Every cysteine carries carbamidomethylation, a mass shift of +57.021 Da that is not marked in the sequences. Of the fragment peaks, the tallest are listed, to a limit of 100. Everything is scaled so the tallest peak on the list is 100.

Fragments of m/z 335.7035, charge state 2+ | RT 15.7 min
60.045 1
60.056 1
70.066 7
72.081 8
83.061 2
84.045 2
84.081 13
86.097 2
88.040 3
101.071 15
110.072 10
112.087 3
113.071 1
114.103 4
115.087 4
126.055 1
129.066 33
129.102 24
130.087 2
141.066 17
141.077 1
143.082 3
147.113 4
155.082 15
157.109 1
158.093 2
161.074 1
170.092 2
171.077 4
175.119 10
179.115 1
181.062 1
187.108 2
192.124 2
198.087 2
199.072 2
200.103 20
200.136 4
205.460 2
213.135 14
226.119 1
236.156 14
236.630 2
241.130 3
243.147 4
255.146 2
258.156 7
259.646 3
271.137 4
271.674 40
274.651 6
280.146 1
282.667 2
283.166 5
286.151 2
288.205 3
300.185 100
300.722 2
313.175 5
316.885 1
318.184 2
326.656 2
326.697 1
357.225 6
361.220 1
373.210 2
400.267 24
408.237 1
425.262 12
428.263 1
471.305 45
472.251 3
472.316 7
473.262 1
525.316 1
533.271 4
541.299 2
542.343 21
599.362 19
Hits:
  AGAAKPR, good, 95%
PTMs: none
Intensity explained: 63%
Bonds covered: 5 of 6
Measured neutral mass: 669.392 Da
Ion assignments: 300.19 (y6++), 471.31 (y4+), 271.67 (y5++), 129.07 (b2+), 400.27 (y3+), 542.34 (y5+), 200.10 (b3+), 599.36 (y6+), 101.07 (a2+), 236.16 (y4++), 84.08 (imm K-NH3), 175.12 (y1+), 70.07 (imm P), 243.15 (a4+), 271.14 (b4+), 115.09 (internal AA-CO), 112.09 (imm R-NH3), 143.08 (internal AA), 255.15 (y2-NH3+), 158.09 (y1-NH3+), 326.70 (precursor-H2O++), 157.11 (y1-H2O+), 525.32 (y5-NH3+)

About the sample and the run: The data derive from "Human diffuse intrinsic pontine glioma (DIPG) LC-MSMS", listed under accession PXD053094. Source species: Homo sapiens. The sample: material: anti-Flag immunoprecipitate from whole-cell lysate; extract: Flag affinity pull-down, SDS-PAGE gel bands. The digestion used trypsin. The instrument in this experiment was Q Exactive HF; ions were fragmented by HCD.